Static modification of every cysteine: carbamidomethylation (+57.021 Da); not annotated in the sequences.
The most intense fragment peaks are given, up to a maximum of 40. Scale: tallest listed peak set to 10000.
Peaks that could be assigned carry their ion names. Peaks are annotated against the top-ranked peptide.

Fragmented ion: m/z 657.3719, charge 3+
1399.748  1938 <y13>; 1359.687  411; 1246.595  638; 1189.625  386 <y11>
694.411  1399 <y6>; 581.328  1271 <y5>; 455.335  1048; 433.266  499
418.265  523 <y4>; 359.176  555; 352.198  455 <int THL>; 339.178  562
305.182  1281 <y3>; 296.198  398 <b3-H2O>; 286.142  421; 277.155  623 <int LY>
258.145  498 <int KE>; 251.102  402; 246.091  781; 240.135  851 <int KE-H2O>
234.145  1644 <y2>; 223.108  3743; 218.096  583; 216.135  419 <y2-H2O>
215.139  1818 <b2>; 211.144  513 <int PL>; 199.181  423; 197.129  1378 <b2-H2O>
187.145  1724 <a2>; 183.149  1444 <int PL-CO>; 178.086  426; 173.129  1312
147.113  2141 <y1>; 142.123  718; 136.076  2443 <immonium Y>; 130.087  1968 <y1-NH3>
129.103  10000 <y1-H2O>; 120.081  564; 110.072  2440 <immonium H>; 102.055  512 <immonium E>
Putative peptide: ITVKEPLGAETHLYLASK
Probability: 0.99
Molecular formula: C90H148N22O27
Precursor mass error: +2.8 ppm
Intensity explained: 74%
Bond coverage: 9 of 17
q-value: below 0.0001
Measured neutral mass: 1969.094 Da
Stretches of unproven order: I1-T2, V3-E5, P6-L7, G8-H12

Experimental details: Experimental condition: material: cell pellet. Proteins were digested with trypsin. Spectrometer: Q Exactive.